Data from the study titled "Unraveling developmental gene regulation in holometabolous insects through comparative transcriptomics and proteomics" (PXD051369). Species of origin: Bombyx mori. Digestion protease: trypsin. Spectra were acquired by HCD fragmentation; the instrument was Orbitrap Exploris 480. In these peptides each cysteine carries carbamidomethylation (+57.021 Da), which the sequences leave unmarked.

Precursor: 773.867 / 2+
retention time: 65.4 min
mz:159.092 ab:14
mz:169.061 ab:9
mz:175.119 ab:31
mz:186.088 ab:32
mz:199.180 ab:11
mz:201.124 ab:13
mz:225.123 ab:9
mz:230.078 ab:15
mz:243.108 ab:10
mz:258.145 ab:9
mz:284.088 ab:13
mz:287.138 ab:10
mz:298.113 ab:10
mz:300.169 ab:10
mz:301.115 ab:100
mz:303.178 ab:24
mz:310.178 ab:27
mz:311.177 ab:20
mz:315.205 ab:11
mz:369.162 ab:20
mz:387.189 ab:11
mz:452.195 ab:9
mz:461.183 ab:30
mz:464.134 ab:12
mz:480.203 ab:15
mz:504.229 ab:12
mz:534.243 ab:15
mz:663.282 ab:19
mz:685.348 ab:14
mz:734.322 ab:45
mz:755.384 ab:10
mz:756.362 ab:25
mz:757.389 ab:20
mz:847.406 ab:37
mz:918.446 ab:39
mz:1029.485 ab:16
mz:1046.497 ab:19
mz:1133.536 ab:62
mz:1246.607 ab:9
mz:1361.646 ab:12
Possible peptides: {"ANDLSQALAEEEEK": 0.99}
Calculated monoisotopic mass: 1545.7158 Da
Matched intensity: 59%
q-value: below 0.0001
Precursor neutral mass: 1545.719 Da
Ion assignments: 169.061 is b2-17 | 186.088 is b2 | 201.124 is internal-LS | 230.078 is internal-ND | 258.145 is y2-18 | 284.088 is b3-17 | 287.138 is internal-SQA | 301.115 is b3 | 387.189 is y3-18 | 534.243 is y4 | 663.282 is y5 | 734.322 is y6 | 847.406 is y7 | 918.446 is y8 | 1029.485 is y9-17 | 1046.497 is y9 | 1133.536 is y10 | 1246.607 is y11 | 1361.646 is y12